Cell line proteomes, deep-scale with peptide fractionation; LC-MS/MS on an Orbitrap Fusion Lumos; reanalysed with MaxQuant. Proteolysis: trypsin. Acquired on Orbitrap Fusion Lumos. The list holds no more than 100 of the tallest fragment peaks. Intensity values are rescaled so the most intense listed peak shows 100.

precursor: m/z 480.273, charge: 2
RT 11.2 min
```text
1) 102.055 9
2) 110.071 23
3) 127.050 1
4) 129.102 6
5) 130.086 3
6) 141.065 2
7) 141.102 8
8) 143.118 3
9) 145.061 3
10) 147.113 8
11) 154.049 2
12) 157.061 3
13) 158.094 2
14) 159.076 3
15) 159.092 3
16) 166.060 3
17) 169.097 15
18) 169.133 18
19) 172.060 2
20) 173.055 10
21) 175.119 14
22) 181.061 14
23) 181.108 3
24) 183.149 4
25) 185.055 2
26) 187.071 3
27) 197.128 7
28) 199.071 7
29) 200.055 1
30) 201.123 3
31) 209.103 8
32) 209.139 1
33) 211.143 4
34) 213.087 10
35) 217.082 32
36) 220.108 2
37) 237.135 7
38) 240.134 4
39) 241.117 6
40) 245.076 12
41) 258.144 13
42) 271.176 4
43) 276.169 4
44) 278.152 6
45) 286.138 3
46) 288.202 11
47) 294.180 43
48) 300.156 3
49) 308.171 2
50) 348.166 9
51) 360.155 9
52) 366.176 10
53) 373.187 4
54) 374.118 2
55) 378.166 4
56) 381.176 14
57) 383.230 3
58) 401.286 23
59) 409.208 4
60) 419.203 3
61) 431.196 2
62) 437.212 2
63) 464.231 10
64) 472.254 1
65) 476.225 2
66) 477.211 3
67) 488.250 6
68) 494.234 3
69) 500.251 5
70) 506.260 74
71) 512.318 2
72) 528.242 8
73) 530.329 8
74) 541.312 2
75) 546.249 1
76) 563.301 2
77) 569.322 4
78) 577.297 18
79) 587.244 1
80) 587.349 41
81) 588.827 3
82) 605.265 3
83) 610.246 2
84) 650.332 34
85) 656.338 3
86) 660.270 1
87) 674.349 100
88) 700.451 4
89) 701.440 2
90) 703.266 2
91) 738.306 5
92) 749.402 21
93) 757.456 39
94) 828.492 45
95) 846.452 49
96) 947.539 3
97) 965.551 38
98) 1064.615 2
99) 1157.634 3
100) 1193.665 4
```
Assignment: IPVSVWMK, 90%
Mods: none; Bond coverage: 7 of 7; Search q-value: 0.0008
Labelled peaks:
129.102 → y1-H2O
130.086 → y1-NH3
147.113 → y1
159.092 → imm. W
183.149 → a2
211.143 → b2
278.152 → y2
464.231 → y3
563.301 → y4
650.332 → y5
749.402 → y6
846.452 → y7